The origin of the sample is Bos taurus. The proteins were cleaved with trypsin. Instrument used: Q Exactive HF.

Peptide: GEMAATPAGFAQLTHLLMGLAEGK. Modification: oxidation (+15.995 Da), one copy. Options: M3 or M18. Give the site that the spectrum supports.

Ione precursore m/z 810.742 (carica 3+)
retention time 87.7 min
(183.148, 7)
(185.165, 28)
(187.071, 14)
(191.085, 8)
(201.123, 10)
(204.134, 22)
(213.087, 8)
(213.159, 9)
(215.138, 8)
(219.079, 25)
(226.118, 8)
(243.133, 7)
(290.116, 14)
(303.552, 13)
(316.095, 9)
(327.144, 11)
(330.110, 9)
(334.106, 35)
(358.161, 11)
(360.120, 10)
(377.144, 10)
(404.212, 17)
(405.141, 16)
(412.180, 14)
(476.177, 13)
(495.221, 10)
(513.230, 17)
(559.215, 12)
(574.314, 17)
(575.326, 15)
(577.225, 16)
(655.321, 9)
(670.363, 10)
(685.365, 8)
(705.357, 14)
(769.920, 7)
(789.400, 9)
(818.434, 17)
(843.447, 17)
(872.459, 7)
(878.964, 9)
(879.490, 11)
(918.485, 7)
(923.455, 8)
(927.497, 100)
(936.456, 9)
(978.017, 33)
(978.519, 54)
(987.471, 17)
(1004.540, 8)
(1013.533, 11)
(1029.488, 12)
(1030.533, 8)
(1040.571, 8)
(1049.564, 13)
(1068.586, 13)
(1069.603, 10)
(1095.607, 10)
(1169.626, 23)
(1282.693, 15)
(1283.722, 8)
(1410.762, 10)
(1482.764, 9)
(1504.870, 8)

The site of modification is M3; the peptide is GEM(+15.99)AATPAGFAQLTHLLMGLAEGK. The ion evidence from b3 at 334.106, y18++ at 927.497 and y19++ at 978.017 matches a modified M3 and not a modification on M18.

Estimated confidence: 99%
Ions assigned:
927.50,y18++
978.52,y19++ M+1
334.11,b3
978.02,y19++
219.08,internal M(+15.99)A
1169.63,y11
204.13,y2
404.21,y4
574.31,y6
843.45,y16++
818.43,y8
513.23,b6-CH4SO
577.23,b6
405.14,b4
1282.69,y12
705.36,y7
187.07,b2
412.18,b5-CH4SO
290.12,internal M(+15.99)AA
476.18,b5
1068.59,y10
559.22,b6-H2O
1013.53,y20++
377.14,a4
1410.76,y13
316.10,b3-H2O
878.96,y17++
789.40,precursor-CH4SO+++
191.09,internal M(+15.99)A-CO
226.12,internal PAG
215.14,internal LT
1004.54,y20-H2O++
918.49,y18-H2O++